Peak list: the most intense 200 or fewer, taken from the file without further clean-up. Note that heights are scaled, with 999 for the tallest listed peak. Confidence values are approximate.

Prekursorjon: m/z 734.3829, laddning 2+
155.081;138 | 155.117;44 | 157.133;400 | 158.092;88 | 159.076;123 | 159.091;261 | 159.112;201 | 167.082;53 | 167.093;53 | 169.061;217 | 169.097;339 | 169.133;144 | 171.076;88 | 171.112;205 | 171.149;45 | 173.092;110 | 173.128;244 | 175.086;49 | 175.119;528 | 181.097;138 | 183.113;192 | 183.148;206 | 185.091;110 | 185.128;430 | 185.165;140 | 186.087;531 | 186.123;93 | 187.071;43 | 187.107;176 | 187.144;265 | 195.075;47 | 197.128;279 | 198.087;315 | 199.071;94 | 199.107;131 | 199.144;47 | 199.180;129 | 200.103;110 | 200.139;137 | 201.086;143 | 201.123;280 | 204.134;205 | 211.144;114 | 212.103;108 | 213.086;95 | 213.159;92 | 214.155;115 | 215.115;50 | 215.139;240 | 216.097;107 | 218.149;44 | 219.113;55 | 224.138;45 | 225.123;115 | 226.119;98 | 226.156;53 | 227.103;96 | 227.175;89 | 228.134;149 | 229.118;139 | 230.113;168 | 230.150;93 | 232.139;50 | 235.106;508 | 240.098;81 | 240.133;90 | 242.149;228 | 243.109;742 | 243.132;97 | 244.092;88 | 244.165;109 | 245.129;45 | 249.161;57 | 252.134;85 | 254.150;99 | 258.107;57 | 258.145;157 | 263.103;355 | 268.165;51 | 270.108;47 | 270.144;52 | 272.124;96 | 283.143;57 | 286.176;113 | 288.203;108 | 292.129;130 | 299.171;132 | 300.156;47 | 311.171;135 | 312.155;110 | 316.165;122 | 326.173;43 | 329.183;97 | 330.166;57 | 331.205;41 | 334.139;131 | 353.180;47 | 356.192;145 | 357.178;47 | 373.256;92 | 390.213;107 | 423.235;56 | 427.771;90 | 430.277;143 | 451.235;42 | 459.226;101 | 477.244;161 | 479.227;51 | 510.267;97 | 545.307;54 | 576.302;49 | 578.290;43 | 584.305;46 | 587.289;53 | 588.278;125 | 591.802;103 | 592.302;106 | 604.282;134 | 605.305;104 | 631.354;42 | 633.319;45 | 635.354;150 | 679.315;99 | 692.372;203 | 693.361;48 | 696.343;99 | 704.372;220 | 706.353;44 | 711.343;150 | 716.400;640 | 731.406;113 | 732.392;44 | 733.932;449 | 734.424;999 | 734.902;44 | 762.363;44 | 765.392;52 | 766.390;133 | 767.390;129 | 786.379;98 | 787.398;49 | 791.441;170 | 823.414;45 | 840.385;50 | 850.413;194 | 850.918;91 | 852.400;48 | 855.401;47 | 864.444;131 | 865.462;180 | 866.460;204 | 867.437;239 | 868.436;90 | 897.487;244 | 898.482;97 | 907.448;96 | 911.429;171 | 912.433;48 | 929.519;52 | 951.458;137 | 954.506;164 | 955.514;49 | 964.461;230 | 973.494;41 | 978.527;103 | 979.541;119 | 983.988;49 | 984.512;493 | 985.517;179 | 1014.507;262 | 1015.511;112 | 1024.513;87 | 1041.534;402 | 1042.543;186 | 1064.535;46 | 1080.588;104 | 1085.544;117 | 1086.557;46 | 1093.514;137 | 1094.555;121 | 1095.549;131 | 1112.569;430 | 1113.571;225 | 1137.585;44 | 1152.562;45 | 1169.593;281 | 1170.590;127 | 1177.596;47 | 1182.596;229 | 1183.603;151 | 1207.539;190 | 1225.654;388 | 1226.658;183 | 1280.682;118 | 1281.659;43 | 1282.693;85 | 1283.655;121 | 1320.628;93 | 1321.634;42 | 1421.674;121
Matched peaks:
  175.119 y1
  373.256 y3
  635.354 y5
  897.487 y7
  984.512 y8
  1112.569 y9
  1225.654 y10
  243.109 b2
  356.192 b3
  158.092 y1-NH3
  1094.555 y9-H2O
  1095.549 y9-NH3
  215.115 a2
  311.171 internal-IQS-H2O
  329.183 internal-IQS
  985.517 y8 isotope
  1113.571 y9 isotope
  1226.658 y10 isotope
Sequence: [Carbamidomethyl]-GQIQSYVFDVVR
Confidence in the match: speculative
Observed mass: 1466.751 Da

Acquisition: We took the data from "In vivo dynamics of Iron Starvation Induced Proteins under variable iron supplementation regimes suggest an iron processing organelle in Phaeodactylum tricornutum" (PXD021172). Organism(s): Phaeodactylum tricornutum. The digestion used trypsin. Spectra from Q Exactive Plus.